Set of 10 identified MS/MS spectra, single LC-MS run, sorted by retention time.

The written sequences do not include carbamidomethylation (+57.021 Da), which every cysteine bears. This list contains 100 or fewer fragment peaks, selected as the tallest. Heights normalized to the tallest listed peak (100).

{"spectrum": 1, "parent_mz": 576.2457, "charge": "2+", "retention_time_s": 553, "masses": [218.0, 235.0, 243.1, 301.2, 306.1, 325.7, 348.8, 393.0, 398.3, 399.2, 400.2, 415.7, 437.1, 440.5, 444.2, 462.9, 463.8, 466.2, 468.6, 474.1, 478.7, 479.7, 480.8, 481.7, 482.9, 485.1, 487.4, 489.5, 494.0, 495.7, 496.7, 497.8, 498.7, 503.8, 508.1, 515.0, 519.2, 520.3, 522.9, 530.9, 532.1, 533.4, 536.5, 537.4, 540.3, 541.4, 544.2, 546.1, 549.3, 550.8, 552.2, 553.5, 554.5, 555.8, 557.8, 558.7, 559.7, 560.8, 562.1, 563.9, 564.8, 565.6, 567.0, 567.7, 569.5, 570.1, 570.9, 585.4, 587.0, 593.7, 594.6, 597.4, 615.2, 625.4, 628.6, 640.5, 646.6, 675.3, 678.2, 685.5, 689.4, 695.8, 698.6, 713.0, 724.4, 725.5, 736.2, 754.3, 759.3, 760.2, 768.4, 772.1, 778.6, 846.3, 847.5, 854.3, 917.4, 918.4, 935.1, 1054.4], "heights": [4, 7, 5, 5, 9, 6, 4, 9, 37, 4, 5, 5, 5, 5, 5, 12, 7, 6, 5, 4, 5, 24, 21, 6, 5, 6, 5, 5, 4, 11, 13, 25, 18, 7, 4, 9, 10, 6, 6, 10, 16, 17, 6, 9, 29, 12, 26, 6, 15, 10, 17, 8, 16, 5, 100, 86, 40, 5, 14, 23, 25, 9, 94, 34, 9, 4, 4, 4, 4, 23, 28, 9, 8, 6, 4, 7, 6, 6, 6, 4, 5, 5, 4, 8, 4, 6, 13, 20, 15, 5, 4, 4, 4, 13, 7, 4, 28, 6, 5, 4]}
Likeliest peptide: SM[Oxidation]ASGSGCPPGK
Match confidence: confident, 99%
Mods: oxidation on M2
Calculated monoisotopic mass: 1150.4747 Da
Observed mass: 1150.477 Da
Order not fixed by the main ion series: S1-M2, G5-S6, G7-C8, P10-K12
Assignments: b2 (235.0), y3 (301.2), b3 (306.1), b4 (393.0), y4 (398.3), y4 M+1 (399.2), b6-18 (519.2), b6 (537.4), y5-18 (540.3), y5-18 M+1 (541.4), prec-18^2 (567.0), y6 (615.2), b8-18 (736.2), b8 (754.3), y8 (759.3), y8 M+1 (760.2), y9 (846.3), y9 M+1 (847.5), y10 (917.4), y10 M+1 (918.4)

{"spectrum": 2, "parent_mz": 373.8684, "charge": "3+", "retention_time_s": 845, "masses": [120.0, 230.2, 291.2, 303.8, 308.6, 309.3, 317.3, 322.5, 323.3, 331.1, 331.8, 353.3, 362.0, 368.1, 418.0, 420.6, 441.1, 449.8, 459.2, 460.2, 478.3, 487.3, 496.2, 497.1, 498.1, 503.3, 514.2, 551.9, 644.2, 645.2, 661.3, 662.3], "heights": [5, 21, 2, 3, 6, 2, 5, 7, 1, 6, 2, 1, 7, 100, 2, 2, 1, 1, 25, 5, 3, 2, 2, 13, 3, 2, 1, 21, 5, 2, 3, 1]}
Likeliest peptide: QGRTAFPASGK
Match confidence: confident, 99%
Mods: none
Calculated monoisotopic mass: 1118.5833 Da
Observed mass: 1118.583 Da
Order not fixed by the main ion series: Q1-A5, A8-K11
Assignments: F immonium (120.0), y5^2 (230.2), y6^2 (303.8), y4 (362.0), prec-18^3 (368.1), y5 (459.2), y5 M+1 (460.2), b10-18^2 (478.3), b5-17 (497.1), b5-17 M+1 (498.1), b5 (514.2), b6-17 (644.2), b6-17 M+1 (645.2), b6 (661.3), b6 M+1 (662.3)

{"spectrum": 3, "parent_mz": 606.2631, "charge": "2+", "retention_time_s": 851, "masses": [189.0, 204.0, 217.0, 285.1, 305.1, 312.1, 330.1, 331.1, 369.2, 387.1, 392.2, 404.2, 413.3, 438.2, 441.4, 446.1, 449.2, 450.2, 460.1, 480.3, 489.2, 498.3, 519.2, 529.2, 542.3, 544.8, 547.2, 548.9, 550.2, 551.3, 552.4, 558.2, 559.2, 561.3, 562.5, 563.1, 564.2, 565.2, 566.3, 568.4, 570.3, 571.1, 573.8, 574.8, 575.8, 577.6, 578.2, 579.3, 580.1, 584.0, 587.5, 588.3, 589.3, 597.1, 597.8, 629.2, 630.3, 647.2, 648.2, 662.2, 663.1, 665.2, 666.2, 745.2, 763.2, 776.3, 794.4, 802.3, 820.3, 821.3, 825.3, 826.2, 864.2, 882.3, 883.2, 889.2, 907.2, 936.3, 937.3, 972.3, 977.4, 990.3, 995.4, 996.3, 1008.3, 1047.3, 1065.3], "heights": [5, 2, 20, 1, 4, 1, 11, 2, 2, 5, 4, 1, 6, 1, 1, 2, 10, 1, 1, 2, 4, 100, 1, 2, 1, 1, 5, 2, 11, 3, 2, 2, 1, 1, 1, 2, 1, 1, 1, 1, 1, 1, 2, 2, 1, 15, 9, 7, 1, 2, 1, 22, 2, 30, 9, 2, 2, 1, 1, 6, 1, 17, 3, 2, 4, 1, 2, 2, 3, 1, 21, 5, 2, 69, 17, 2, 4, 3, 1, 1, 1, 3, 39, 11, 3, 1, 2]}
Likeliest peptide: SELGCDTGSTGK
Match confidence: confident, 99%
Mods: only the fixed ones
Calculated monoisotopic mass: 1210.5136 Da
Observed mass: 1210.512 Da
Order not fixed by the main ion series: S1-E2
Assignments: a2 (189.0), y2 (204.0), b2 (217.0), y3 (305.1), b3 (330.1), b4-18 (369.2), b4 (387.1), y4 (392.2), y8^2 (413.3), y5 (449.2), y5 M+1 (450.2), y10-18^2 (489.2), y10^2 (498.3), b5 (547.2), y6 (550.2), y6 M+1 (551.3), prec-18^2 (597.1), b6 (662.2), b6 M+1 (663.1), y7 (665.2), y7 M+1 (666.2), b7 (763.2), b8 (820.3), b8 M+1 (821.3), y8 (825.3), y8 M+1 (826.2), y9-18 (864.2), y9 (882.3), y9 M+1 (883.2), b9 (907.2), b10-18 (990.3), y10 (995.4), y10 M+1 (996.3), b10 (1008.3), b11 (1065.3)

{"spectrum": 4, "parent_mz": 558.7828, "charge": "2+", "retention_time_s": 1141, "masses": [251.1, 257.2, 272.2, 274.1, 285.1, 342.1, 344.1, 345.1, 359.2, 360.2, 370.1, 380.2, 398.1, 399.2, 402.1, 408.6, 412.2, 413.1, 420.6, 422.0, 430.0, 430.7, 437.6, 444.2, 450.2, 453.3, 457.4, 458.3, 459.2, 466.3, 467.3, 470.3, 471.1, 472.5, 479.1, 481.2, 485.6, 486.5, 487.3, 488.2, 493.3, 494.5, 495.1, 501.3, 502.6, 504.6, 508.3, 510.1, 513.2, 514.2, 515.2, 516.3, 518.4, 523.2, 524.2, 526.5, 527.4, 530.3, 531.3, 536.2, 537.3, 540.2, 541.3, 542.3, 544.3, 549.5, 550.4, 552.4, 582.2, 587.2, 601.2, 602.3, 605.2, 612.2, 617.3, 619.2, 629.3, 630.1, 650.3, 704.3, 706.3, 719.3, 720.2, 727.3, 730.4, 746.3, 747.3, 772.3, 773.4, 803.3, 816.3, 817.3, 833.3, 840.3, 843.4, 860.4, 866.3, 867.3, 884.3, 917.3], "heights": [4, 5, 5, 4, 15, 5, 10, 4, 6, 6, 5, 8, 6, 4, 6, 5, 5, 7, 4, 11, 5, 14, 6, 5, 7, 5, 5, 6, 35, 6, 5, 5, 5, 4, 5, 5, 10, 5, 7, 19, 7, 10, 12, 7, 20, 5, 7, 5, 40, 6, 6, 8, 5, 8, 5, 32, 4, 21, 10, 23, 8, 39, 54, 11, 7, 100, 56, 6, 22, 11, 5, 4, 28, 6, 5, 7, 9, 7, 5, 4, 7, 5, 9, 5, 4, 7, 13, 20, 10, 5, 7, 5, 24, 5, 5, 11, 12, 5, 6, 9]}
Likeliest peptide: AGGALCANGAVR
Match confidence: confident, 99%
Mods: only the fixed ones
Calculated monoisotopic mass: 1115.5506 Da
Observed mass: 1115.551 Da
Order not fixed by the main ion series: G2-A4, V11-R12
Assignments: y2 (274.1), a5 (342.1), b5 (370.1), y4 (402.1), y8^2 (430.7), y5 (516.3), y11^2 (523.2), b6 (530.3), prec-18^2 (549.5), y6 (587.2), b7 (601.2), y7 (747.3), b9 (772.3), b9 M+1 (773.4), y8 (860.4)

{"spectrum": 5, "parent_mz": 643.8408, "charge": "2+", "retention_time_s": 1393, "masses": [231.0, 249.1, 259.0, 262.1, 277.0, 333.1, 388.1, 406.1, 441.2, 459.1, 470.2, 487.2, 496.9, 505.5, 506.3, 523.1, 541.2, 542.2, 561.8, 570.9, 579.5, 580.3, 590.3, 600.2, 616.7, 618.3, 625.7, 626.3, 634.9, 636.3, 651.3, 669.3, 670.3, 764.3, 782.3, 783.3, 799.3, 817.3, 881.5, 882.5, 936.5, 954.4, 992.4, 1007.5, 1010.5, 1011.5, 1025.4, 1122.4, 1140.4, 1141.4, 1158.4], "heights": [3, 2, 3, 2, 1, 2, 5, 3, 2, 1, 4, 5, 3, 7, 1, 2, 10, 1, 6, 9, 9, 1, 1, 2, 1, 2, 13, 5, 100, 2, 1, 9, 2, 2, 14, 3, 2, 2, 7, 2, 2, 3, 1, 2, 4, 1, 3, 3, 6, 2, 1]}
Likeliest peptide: EFEVLKAHADK
Match confidence: confident, 99%
Mods: none
Calculated monoisotopic mass: 1285.6667 Da
Observed mass: 1285.667 Da
Order not fixed by the main ion series: none
Assignments: b2-18 (259.0), y2 (262.1), y3 (333.1), b3-18 (388.1), b3 (406.1), y8^2 (441.2), y4 (470.2), b4-18 (487.2), y5 (541.2), y5 M+1 (542.2), y10^2 (579.5), b5-18 (600.2), b5 (618.3), prec-18^2 (634.9), y6 (669.3), y6 M+1 (670.3), y7 (782.3), y7 M+1 (783.3), b7 (817.3), y8 (881.5), y8 M+1 (882.5), b8 (954.4), b9-18 (1007.5), y9 (1010.5), y9 M+1 (1011.5), b9 (1025.4), b10-18 (1122.4), b10 (1140.4), b10 M+1 (1141.4)

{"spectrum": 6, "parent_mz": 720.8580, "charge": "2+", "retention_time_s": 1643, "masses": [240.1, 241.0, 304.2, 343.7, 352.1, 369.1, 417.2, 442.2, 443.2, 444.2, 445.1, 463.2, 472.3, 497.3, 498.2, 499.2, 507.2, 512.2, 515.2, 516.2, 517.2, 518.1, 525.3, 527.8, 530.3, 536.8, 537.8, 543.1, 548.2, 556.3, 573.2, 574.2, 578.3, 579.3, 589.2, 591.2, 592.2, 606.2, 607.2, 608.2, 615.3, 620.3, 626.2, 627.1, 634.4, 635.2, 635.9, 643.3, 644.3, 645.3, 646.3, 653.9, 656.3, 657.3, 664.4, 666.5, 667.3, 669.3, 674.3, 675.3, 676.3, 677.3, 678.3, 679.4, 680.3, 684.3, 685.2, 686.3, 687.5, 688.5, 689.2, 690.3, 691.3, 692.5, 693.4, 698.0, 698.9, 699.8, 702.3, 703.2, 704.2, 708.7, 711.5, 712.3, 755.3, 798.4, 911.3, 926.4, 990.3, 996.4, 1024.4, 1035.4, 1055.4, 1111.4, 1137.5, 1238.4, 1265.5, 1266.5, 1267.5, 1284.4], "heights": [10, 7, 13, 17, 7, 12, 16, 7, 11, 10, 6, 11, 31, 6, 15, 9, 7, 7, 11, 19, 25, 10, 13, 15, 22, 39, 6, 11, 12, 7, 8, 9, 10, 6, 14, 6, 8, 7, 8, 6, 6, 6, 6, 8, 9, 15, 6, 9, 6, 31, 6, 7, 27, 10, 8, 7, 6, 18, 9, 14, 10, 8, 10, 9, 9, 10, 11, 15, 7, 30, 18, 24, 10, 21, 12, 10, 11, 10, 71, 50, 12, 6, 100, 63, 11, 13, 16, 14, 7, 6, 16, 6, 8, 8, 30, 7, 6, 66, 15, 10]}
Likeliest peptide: [Gln->pyro-Glu]-QQEEQERLLER
Match confidence: confident, 99%
Mods: cyclisation to pyroglutamate on the N-terminus
Calculated monoisotopic mass: 1439.7005 Da
Observed mass: 1439.701 Da
Order not fixed by the main ion series: Q1-Q2
Assignments: b2 (240.1), y2 (304.2), y5^2 (343.7), b3-17 (352.1), b3 (369.1), y3 (417.2), y7^2 (472.3), b4 (498.2), y4-18 (512.2), y4 (530.3), y8^2 (536.8), b5 (626.2), y5-17 (669.3), y5 (686.3), y5 M+1 (687.5), prec-18^2 (711.5), b6 (755.3), y6-17 (798.4), b7 (911.3), y7-17 (926.4), a8 (996.4), b8 (1024.4), y8-17 (1055.4), b9 (1137.5), b10 (1266.5), b10 M+1 (1267.5)

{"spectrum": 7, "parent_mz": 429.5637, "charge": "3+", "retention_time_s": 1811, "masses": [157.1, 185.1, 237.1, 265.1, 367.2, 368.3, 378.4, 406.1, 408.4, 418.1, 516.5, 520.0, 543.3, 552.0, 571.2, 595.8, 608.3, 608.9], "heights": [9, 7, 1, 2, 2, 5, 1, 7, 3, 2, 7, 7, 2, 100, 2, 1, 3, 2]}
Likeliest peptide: ALAM[Oxidation]EALSHLSK
Match confidence: probable, 90%
Mods: oxidation on M4
Calculated monoisotopic mass: 1285.6700 Da
Observed mass: 1285.669 Da
Order not fixed by the main ion series: M4-K12
Assignments: a2 (157.1), b2 (185.1), y10^3 (368.3), y11^3 (406.1), y9^2 (516.5), y10^2 (552.0), y11^2 (608.3)

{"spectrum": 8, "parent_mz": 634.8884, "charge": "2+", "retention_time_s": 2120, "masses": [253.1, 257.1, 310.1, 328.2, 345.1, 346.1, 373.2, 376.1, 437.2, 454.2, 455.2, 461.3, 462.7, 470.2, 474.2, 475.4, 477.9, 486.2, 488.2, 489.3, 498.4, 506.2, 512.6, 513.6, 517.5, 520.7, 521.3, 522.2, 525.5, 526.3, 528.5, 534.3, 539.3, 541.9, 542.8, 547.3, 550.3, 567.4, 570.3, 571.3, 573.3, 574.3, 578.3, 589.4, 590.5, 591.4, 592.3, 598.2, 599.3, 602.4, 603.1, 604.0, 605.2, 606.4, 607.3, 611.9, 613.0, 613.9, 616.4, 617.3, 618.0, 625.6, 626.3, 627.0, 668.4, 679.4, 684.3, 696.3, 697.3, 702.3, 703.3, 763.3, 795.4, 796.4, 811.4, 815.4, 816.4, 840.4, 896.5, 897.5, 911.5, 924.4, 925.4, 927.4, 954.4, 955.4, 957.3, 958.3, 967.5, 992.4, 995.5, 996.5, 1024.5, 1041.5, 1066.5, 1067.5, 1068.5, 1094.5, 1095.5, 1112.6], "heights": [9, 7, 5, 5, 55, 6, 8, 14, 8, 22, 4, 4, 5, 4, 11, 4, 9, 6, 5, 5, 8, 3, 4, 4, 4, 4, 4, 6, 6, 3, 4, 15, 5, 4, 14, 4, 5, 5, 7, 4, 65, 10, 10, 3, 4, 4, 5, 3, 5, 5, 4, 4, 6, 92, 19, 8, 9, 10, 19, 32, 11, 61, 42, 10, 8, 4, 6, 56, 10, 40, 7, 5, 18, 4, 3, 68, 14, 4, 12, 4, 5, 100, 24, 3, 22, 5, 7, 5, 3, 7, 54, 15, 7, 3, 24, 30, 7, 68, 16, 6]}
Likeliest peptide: AILRIEVEAVR
Match confidence: confident, 99%
Mods: none
Calculated monoisotopic mass: 1267.7612 Da
Observed mass: 1267.762 Da
Order not fixed by the main ion series: A1-I2, L3-R4
Assignments: y2-17 (257.1), y3-17 (328.2), y3 (345.1), b4-17 (437.2), b4 (454.2), b4 M+1 (455.2), y4 (474.2), y4 M+1 (475.4), y9^2 (542.8), b5-17 (550.3), b5 (567.4), y5 (573.3), y5 M+1 (574.3), prec-18^2 (625.6), a6 (668.4), b6-17 (679.4), y6-18 (684.3), b6 (696.3), b6 M+1 (697.3), y6 (702.3), y6 M+1 (703.3), b7 (795.4), b7 M+1 (796.4), y7 (815.4), y7 M+1 (816.4), a8 (896.5), b8 (924.4), b8 M+1 (925.4), y8-17 (954.4), y8-17 M+1 (955.4), a9 (967.5), b9 (995.5), b9 M+1 (996.5), y9-18 (1066.5), y9-17 (1067.5), y9-17 M+1 (1068.5), b10 (1094.5), b10 M+1 (1095.5)

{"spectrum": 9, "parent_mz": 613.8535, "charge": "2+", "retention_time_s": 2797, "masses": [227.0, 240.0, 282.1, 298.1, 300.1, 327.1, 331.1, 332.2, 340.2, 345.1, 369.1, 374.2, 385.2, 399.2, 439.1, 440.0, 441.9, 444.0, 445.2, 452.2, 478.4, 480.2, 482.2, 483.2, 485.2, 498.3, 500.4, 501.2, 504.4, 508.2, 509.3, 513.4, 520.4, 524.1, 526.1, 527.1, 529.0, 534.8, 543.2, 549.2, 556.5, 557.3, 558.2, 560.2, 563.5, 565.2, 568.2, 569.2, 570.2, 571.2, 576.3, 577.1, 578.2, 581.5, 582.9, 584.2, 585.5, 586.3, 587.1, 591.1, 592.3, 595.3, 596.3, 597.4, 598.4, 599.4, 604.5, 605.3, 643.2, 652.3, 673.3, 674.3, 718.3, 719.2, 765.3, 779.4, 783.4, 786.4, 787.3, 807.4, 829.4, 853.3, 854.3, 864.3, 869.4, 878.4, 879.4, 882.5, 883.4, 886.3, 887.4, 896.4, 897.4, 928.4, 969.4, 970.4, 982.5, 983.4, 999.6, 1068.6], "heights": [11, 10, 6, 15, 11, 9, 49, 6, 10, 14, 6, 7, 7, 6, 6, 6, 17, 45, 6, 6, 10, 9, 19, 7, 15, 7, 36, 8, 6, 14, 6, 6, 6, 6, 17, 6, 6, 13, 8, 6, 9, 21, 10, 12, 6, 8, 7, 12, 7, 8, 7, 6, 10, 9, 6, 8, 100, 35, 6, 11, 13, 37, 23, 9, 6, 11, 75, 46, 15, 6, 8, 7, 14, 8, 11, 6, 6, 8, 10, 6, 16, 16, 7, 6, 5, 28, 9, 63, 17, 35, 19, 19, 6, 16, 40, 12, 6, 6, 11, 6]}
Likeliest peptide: ASVSPLDLLPSK
Match confidence: confident, 99%
Mods: none
Calculated monoisotopic mass: 1225.6918 Da
Observed mass: 1225.692 Da
Order not fixed by the main ion series: P5-D7, P10-K12
Assignments: b3-18 (240.0), b4-18 (327.1), y3 (331.1), b4 (345.1), y8^2 (441.9), y9^2 (485.2), y10^2 (534.8), y5 (557.3), y5 M+1 (558.2), y11^2 (578.2), prec-18^2 (604.5), b7-18 (652.3), b8-18 (765.3), b8 (783.4), y8-18 (864.3), b9-18 (878.4), b9-18 M+1 (879.4), y8 (882.5), y8 M+1 (883.4), b9 (896.4), b9 M+1 (897.4), y9 (969.4), y9 M+1 (970.4), y10 (1068.6)

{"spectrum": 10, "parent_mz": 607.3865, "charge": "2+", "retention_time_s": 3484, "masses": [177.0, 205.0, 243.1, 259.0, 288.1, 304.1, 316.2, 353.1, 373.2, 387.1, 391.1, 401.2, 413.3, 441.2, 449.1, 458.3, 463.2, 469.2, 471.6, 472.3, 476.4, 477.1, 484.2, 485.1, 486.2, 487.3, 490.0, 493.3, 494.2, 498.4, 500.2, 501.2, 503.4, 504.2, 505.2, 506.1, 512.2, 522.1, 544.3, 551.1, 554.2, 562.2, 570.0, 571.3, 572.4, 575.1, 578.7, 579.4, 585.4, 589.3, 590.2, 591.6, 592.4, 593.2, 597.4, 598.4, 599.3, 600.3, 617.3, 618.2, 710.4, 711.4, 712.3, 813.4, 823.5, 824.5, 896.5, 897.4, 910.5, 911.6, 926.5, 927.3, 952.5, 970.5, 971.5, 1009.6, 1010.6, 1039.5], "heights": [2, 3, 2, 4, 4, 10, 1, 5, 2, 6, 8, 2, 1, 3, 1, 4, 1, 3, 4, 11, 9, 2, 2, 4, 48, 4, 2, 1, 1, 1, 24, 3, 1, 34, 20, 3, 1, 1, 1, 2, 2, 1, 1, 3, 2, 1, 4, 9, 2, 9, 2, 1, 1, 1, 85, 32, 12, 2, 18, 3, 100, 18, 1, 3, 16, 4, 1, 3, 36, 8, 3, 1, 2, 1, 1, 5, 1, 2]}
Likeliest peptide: GFVSILPVILR
Match confidence: confident, 99%
Mods: none
Calculated monoisotopic mass: 1212.7594 Da
Observed mass: 1212.758 Da
Order not fixed by the main ion series: none
Assignments: b2 (205.0), y2 (288.1), b3 (304.1), b4 (391.1), y3 (401.2), b5-18 (486.2), b5-18 M+1 (487.3), y4 (500.2), y4 M+1 (501.2), b5 (504.2), y10^2 (578.7), a6 (589.3), y5 (597.4), b6 (617.3), b6 M+1 (618.2), y6 (710.4), y6 M+1 (711.4), b8 (813.4), y7 (823.5), y7 M+1 (824.5), y8 (910.5), y8 M+1 (911.6), b9 (926.5), b9 M+1 (927.3), y9 (1009.6), y9 M+1 (1010.6), b10 (1039.5)

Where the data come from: The sample: run type: standard; material: synthetic tryptic peptide pool. Instrument: Orbitrap Fusion ETD (fragmentation by CID). Fragment masses are of low resolution, good to about 0.5 m/z. Origin: chemical peptide synthesis.